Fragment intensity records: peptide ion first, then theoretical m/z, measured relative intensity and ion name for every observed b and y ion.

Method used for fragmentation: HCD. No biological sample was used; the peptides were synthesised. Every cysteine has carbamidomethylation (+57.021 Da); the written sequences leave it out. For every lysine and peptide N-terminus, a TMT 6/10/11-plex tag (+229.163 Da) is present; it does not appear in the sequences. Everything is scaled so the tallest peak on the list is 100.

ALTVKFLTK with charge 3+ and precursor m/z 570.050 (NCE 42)
301.207: 100 "b1", 376.276: 67 "y1", 414.291: 61 "b2", 477.323: 79 "y2", 486.336: 52 "b5^2", 515.339: 64 "b3",
547.871: 30 "y5^2", 559.871: 52 "b6^2", 590.407: 52 "y3", 597.405: 24 "y6^2", 614.407: 33 "b4", 616.413: 30 "b7^2",
647.929: 36 "y7^2", 666.936: 15 "b8^2", 704.471: 36 "y8^2", 737.476: 64 "y4", 971.665: 3 "b5", 1094.734: 6 "y5",
1118.734: 3 "b6"

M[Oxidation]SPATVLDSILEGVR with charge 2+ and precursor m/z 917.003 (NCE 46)
175.119: 86 "y1", 274.187: 6 "y2", 331.209: 100 "y3", 377.206: 19 "b1", 460.251: 11 "y4", 464.238: 5 "b2",
573.336: 10 "y5", 632.328: 3 "b4", 686.420: 8 "y6", 733.375: 7 "b5", 773.452: 94 "y7", 832.444: 5 "b6",
888.479: 7 "y8", 1001.563: 6 "y9", 1060.555: 1 "b8", 1100.631: 9 "y10", 1201.679: 4 "y11", 1272.716: 2 "y12",
1369.769: 13 "y13", 1456.801: 3 "y14"

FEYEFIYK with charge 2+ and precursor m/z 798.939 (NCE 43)
376.276: 33 "y1", 377.239: 32 "b1", 506.281: 69 "b2", 539.339: 51 "y2", 652.423: 18 "y3", 669.345: 28 "b3",
798.387: 100 "b4", 928.534: 9 "y5", 945.456: 64 "b5", 1058.540: 19 "b6", 1091.597: 8 "y6"

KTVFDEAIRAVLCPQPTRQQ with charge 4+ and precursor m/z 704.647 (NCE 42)
147.076: 11 "y1", 294.218: 22 "b1^2", 315.172: 5 "y5^2", 344.742: 47 "b2^2", 394.276: 40 "b3^2", 427.728: 3 "y7^2",
431.236: 8 "y3", 467.810: 14 "b4^2", 506.973: 21 "b9^3", 525.323: 95 "b5^2", 530.652: 9 "b10^3", 532.284: 7 "y4",
563.675: 22 "b11^3", 587.428: 12 "b1", 589.845: 58 "b6^2", 601.370: 34 "b12^3", 625.363: 89 "b7^2", 629.337: 100 "y5",
654.713: 55 "b13^3", 681.905: 31 "b8^2", 687.064: 4 "b14^3", 688.476: 5 "b2", 727.388: 5 "y12^2", 729.750: 17 "b15^3",
757.395: 10 "y6", 759.956: 6 "b9^2", 795.474: 9 "b10^2", 795.784: 5 "b17^3", 819.449: 19 "y14^2", 845.009: 9 "b11^2",
854.448: 81 "y7", 883.970: 44 "y15^2", 901.551: 15 "b12^2", 981.566: 19 "b13^2", 1014.479: 22 "y8", 1015.018: 14 "y17^2",
1049.640: 7 "b5", 1064.552: 6 "y18^2", 1094.122: 9 "b15^2", 1115.076: 8 "y19^2", 1127.563: 18 "y9", 1249.719: 6 "b7",
1297.668: 14 "y11"

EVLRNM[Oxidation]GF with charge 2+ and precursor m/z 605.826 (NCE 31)
166.086: 45 "y1", 223.108: 42 "y2", 359.213: 73 "b1", 364.237: 53 "b4^2", 421.258: 56 "b5^2", 458.281: 83 "b2",
494.776: 42 "b6^2", 523.287: 36 "b7^2", 571.365: 97 "b3", 727.466: 29 "b4", 753.371: 32 "y6", 852.440: 73 "y7",
988.545: 100 "b6"